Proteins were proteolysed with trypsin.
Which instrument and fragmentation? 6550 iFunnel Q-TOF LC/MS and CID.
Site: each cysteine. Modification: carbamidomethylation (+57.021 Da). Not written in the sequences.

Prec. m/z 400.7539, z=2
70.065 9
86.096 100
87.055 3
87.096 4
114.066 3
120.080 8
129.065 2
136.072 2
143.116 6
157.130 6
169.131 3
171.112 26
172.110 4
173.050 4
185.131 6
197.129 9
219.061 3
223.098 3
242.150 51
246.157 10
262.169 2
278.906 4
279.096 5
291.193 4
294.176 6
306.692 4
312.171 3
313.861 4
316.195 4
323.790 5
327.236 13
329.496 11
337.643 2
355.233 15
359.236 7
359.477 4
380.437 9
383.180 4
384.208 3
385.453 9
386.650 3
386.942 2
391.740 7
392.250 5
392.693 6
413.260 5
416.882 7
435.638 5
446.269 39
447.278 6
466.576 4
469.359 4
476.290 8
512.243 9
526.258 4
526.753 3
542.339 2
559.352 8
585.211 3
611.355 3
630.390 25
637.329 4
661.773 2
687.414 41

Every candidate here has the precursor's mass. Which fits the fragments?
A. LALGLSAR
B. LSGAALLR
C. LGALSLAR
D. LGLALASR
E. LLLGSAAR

The answer is C, LGALSLAR. The counts of b and y ions that match are 5 for A, 1 for B, 9 for C, 5 for D and 2 for E.

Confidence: secure
Fragment assignments: {"Imm-L/I": 86.096, "b3": 242.150, "y7": 687.414, "y4": 446.269, "b2": 171.112, "y6": 630.390, "b4": 355.233, "a4": 327.236, "y2": 246.157, "y5": 559.352, "y3": 359.236, "a2": 143.116, "y6-H2O²⁺": 306.692, "int(GA)": 129.065}